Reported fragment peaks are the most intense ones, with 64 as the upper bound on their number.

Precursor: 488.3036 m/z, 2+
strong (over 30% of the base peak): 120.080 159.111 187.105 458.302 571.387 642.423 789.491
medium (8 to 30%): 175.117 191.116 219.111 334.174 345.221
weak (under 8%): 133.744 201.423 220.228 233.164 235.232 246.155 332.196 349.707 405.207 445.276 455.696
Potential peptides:
  SVFALLVAR (almost certain, 99%)
Mods: none | Precursor error: +1.4 ppm | Intensity explained: 94% | Backbone bonds with an ion: 7 of 8 | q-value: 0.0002 | Measured neutral mass: 974.593 Da | Order not shown by the fragments: S1-V2
Labelled peaks:
m/z 120.08: immonium F
m/z 159.11: a2
m/z 175.12: y1
m/z 187.11: b2
m/z 191.12: internal-FA-CO
m/z 219.11: internal-FA
m/z 246.16: y2
m/z 332.20: internal-FAL
m/z 334.17: b3
m/z 345.22: y3
m/z 405.21: b4
m/z 445.28: internal-FALL
m/z 458.30: y4
m/z 571.39: y5
m/z 642.42: y6
m/z 789.49: y7

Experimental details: The enzyme used for digestion was trypsin. Mass spectrometer Orbitrap Exploris 480, fragmentation HCD.